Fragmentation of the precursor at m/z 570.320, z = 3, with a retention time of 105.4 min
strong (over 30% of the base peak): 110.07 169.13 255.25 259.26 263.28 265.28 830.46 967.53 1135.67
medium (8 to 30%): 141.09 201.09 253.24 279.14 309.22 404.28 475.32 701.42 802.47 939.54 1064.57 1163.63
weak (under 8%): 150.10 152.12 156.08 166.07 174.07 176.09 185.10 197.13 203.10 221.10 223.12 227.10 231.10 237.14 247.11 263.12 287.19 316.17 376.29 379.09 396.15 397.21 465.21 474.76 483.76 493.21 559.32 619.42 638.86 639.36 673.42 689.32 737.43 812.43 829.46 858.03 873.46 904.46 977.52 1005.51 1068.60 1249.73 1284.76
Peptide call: [TMTpro]-VAPEEHPVLLTEA (very high)
Elemental formula: C71[13C]7H126N16[15N]2O24
Matched intensity: 52%
Bond coverage: 8 of 12
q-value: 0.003
Neutral mass: 1707.938 Da
Cleavage: one end was not made by the enzyme
Residues the ladder does not order: P3-E4, L10-A13
Peaks accounted for:
110.07	H immonium
169.13	internal PV-CO
197.13	internal PV
201.09	y2-H2O
227.10	internal PE
376.29	a1
396.15	internal EEH
404.28	b1
475.32	b2
493.21	internal PEEH
638.86	b9(2+)
639.36	b9(2+) M+1
673.42	a4
701.42	b4
802.47	a5
812.43	b5-H2O
830.46	b5
967.53	b6
1064.57	b7
1163.63	b8

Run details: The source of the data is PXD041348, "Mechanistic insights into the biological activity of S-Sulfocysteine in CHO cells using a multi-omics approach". organism=Cricetulus griseus. Proteins were digested with trypsin. For these measurements the instrument was timsTOF Pro.